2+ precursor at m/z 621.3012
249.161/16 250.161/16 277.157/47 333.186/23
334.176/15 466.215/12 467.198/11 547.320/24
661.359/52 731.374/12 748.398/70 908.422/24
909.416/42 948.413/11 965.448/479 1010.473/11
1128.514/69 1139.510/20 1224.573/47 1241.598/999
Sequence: LYGC[Carbamidomethyl]SNK[hydroxyisobutyryl]TGR 90%
Modified residues: carbamidomethylation on C4 and hydroxyisobutyrylation on K7; Formula: C51H84N16O18S; Calculated monoisotopic mass: 1240.5870 Da; Bond coverage: 8 of 9; Species: Mus musculus
Fragment annotation:
a2: 249.16
b2: 277.16
y3: 333.19
b3: 334.18
y4: 547.32
y5: 661.36
y6-NH3: 731.37
y6: 748.40
y7: 908.42
b7: 909.42
y8-NH3: 948.41
y8: 965.45
b8: 1010.47
y9: 1128.51
parent: 1241.60

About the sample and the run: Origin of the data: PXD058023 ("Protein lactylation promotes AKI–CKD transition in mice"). Sample from Mus musculus. Sample details: material: kidney. The peptides result from digestion with trypsin. The instrument in this experiment was timsTOF Pro. Charge deconvolution was applied to those fragments whose charge was readable.